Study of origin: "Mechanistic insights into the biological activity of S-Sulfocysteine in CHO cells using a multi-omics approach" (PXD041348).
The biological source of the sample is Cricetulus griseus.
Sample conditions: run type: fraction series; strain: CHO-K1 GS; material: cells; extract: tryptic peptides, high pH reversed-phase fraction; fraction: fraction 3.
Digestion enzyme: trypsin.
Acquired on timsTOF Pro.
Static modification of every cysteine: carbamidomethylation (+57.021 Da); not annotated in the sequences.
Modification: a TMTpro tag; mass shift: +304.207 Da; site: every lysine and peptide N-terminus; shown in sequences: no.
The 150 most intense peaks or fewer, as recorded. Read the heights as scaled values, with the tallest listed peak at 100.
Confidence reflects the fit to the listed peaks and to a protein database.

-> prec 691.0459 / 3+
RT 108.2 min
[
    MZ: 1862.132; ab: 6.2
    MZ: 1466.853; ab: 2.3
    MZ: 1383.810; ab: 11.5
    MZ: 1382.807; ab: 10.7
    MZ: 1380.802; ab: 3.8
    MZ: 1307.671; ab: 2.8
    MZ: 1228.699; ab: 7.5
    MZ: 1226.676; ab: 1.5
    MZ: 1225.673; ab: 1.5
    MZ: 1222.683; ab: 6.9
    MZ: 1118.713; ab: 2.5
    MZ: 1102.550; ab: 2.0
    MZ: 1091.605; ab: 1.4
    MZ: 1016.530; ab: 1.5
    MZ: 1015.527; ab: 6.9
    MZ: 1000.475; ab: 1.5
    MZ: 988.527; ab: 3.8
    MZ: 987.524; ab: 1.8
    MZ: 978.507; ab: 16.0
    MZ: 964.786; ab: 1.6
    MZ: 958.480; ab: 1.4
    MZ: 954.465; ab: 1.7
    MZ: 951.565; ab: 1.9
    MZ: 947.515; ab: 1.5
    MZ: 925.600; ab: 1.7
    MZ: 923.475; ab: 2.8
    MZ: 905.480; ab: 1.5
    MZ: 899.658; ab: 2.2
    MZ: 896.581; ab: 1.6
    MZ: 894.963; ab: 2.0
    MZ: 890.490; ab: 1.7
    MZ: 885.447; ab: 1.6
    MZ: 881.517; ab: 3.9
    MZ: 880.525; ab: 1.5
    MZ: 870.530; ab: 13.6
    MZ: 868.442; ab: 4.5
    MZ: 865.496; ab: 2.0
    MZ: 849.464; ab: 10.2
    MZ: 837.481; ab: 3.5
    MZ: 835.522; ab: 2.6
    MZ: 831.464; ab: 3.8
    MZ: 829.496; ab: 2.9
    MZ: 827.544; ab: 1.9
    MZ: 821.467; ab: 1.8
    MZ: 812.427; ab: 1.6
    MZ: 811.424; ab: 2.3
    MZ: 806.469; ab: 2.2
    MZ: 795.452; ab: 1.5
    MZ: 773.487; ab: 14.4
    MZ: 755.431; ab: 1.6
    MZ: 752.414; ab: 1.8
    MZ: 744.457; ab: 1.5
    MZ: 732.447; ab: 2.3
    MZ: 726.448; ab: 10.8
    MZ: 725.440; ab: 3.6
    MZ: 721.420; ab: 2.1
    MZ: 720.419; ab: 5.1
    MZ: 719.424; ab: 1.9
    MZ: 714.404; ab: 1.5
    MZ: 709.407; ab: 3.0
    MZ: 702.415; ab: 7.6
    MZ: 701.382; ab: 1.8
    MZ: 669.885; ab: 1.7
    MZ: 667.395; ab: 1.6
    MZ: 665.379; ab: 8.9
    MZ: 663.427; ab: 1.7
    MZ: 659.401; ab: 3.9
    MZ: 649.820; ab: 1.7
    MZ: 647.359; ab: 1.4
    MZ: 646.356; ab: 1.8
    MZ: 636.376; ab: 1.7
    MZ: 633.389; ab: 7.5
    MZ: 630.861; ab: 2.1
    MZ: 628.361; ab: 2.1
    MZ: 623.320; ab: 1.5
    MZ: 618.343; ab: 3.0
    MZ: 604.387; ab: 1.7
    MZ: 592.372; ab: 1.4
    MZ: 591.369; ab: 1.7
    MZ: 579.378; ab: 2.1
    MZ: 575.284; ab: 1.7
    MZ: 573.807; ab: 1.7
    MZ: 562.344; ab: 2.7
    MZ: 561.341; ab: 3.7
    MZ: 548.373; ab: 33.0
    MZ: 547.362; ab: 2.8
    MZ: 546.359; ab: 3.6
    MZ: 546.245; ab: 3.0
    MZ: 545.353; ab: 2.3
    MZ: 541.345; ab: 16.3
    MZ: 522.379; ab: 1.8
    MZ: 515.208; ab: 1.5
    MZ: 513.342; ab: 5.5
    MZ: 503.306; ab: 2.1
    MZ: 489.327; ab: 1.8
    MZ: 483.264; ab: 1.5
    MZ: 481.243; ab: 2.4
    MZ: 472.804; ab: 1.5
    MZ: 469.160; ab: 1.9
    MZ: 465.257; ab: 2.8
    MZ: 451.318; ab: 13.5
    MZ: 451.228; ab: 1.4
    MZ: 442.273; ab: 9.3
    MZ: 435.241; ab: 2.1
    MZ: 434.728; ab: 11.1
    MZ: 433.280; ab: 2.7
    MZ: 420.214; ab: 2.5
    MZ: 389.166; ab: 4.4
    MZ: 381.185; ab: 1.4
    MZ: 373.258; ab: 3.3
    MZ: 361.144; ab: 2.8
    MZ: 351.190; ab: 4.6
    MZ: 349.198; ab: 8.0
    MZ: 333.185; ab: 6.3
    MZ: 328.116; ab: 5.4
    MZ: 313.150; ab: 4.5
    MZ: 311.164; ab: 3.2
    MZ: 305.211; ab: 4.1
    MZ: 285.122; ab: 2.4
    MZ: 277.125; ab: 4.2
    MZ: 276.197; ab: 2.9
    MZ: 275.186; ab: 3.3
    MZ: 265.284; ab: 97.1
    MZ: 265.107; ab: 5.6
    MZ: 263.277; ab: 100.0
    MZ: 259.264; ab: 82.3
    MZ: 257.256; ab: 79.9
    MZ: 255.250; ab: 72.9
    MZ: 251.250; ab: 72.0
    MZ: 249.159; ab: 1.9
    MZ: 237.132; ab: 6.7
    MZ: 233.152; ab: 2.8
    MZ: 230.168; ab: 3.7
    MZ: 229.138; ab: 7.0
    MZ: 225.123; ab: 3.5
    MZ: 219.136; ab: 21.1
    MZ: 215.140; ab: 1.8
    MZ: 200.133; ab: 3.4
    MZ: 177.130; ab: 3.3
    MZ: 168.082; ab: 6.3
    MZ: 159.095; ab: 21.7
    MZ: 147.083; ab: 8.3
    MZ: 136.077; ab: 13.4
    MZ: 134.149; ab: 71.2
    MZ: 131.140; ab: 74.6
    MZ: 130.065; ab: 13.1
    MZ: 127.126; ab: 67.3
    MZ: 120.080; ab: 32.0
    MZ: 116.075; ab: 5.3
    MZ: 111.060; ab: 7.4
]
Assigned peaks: 451.318 = y1, 548.373 = y2, 773.487 = y4, 870.530 = y5, 442.273 = b1, 541.345 = b2, 868.442 = b5, 434.728 = b5^2, 1015.527 = b6, 649.820 = b8^2, 659.401 = y3-NH3, 513.342 = a2, 987.524 = a6, 120.080 = immonium F, 127.126 = tag reporter, 131.140 = tag reporter, 134.149 = tag reporter, 1016.530 = b6 isotope
Best candidate: HVPDDFWPPQPK
Est. probability: 99%
Modified residues: only the fixed ones | Error: -1.2 ppm | Share of listed intensity explained: 28% | Cleavages seen: 8 of 11 | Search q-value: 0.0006 | Neutral mass: 2070.116 Da | Residues whose order the peaks leave open: P3-D5, P9-Q10